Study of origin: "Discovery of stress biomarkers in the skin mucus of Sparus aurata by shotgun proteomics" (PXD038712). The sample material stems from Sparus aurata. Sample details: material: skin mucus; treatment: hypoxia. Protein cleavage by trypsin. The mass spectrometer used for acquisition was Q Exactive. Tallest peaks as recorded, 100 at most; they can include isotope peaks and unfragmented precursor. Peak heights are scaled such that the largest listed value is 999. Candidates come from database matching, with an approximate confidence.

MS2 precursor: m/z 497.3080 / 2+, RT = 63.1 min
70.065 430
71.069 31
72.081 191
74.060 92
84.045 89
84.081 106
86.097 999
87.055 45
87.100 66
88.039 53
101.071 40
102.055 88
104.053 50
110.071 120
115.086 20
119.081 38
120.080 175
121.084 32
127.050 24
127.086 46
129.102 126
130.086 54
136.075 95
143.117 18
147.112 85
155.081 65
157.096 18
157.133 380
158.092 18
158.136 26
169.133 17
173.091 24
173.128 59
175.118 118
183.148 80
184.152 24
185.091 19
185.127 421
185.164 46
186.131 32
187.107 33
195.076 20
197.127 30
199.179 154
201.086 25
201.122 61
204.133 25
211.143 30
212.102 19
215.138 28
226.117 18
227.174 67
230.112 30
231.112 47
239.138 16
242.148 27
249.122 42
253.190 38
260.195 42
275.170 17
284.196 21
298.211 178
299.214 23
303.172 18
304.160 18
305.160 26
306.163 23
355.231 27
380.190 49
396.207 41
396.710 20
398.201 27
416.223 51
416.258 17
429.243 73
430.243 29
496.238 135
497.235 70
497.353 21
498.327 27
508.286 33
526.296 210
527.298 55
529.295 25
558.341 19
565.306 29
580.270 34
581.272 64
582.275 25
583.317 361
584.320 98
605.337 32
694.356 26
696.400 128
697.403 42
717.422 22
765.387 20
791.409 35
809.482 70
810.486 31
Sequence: AILLGPPGAGK
Certainty: 99%
Mods: none
Formula: C46H80N12O12
Share of listed intensity explained: 61%
From protein: Adenylate kinase 2, mitochondrial (AK2, A0A671XBJ9)
Position in protein: 20-30
Residues the ladder does not order: A1-I2, P7-G8
Interpreted peaks:
imm(P) 70.065
imm(P) iso1 71.069
imm(K-NH3) 84.081
imm(L/I) 86.097
imm(L/I) iso1 87.100
int GP-CO 127.086
y1-H2O 129.102
y1-NH3 130.086
y1 147.112
int GP 155.081
a2 157.133
a2 iso1 158.136
b2 185.127
b2 iso1 186.131
y2-NH3 187.107
int IL-CO 199.179
y2 204.133
int PGA 226.117
int IL 227.174
y3 275.170
int LLG 284.196
b3 298.211
b3 iso1 299.214
int PPGAG 380.190
y5 429.243
y5 iso1 430.243
y6 526.296
y6 iso1 527.298
y7 583.317
y7 iso1 584.320
y8 696.400
y8 iso1 697.403
y9 809.482
y9 iso1 810.486